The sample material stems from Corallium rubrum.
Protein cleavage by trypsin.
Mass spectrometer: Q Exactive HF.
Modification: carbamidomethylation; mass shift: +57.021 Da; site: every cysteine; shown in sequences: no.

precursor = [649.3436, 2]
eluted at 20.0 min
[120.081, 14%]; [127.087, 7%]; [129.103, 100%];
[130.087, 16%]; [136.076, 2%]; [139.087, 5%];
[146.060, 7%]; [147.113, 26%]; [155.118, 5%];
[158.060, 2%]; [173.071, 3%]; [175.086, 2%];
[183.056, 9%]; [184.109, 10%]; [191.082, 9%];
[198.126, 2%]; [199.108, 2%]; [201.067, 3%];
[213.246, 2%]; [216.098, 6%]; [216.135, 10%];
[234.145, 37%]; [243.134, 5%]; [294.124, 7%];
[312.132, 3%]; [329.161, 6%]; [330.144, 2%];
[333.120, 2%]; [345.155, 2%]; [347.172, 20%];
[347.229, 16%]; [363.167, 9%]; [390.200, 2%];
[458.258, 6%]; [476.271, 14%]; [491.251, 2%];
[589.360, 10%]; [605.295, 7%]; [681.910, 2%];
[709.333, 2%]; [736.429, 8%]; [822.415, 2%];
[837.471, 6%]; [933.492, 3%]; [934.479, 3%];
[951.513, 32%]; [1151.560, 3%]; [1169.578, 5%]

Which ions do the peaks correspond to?
y1 147.113, y2 234.145, y3 347.229, y4 476.271, y5 589.360, y6 736.429, y7 837.471, y8 951.513, y9 1169.578, b2 347.172, b5 709.333, b6 822.415, y1-H2O 129.103, y1-NH3 130.087, y2-H2O 216.135, y4-H2O 458.258, y8-NH3 934.479, b2-H2O 329.161, b2-NH3 330.144, int NT 216.098, int IE 243.134, int W[Dioxidation]N 333.120, int NTF-H2O 345.155, int NTF 363.167, int FIE 390.200, int TFIE 491.251, imm F 120.081

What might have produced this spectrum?
1. KW[Dioxidation]NTFIELSK (prob. 0.90)

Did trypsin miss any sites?
Missed after K1; count 1.

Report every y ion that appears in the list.
y1, y2, y3, y4, y5, y6, y7, y8 and y9.

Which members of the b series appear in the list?
b2, b5 and b6.

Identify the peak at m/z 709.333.
At m/z 709.333: b5, corresponding to the first 5 residues (KWNTF), charge 1+.